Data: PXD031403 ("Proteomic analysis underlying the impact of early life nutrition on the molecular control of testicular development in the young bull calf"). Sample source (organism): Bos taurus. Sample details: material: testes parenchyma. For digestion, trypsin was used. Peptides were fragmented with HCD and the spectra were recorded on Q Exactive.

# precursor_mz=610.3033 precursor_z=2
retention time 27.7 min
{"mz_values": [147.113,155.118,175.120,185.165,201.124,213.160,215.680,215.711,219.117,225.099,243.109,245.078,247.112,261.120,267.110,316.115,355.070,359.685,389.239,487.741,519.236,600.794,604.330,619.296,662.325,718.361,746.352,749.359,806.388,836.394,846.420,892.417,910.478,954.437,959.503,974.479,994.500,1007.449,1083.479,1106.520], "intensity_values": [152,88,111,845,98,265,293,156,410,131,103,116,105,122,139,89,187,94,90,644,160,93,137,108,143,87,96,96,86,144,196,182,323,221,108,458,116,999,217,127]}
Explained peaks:
* 147.113 = y1 +K
* 389.239 = y3 +LE
* 604.330 = y5 +SQ
* 892.417 = y7 +C[+57.0215]Q
* 1007.449 = y8 +D
* 1106.520 = y9 +V
* 213.160 = b2 +LV
* 185.165 = a2
Possible sequences: {"LVDC[+57.0215]QSQLEK": 0.99}
Chemical formula: C50H86N14O19S; Precursor error: +0.5 ppm; Bond coverage: 6 of 9; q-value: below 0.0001; From protein: Utrophin (UTRN, A0AAA9TJR2); Species: Bos taurus; Precursor neutral mass: 1218.592 Da; Order not shown by the fragments: C4-Q5, S6-Q7, L8-E9